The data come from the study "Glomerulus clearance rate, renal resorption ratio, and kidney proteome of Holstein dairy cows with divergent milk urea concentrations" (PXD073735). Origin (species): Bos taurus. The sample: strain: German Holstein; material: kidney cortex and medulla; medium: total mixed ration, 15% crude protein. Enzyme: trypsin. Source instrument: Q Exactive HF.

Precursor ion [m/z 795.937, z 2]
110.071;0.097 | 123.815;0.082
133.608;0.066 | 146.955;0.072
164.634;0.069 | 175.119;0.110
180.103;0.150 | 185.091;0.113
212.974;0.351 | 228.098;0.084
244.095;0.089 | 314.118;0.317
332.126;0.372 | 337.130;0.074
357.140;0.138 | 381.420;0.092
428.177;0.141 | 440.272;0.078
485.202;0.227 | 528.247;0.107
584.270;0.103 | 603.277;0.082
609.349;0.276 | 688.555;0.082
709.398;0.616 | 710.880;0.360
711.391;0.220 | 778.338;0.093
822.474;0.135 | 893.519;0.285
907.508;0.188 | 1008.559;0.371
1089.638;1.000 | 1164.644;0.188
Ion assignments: 175.119 [y1 +R]; 709.398 [y7]; 822.474 [y8 +L]; 893.519 [y9 +A]; 1089.638 [y11 +PV]; 710.880 [y14++ +PSM(ox)]; 314.118 [internal PSM(ox)-H2O]; 332.126 [internal PSM(ox)]; 528.247 [internal PSM(ox)PV]
Peptide candidates:
1. VAPSM(ox)PVALPATPAPR: 90%
Monoisotopic mass: 1589.8599 Da
Bonds covered: 6 of 15
From protein: Kinesin family member 13B (KIF13B, A0A3Q1NM85)
Protein positions: 1651-1666
Species: Bos taurus
Observed mass: 1589.859 Da
Residues the ladder does not order: V1-A2, P3-M5, P6-V7, P10-P15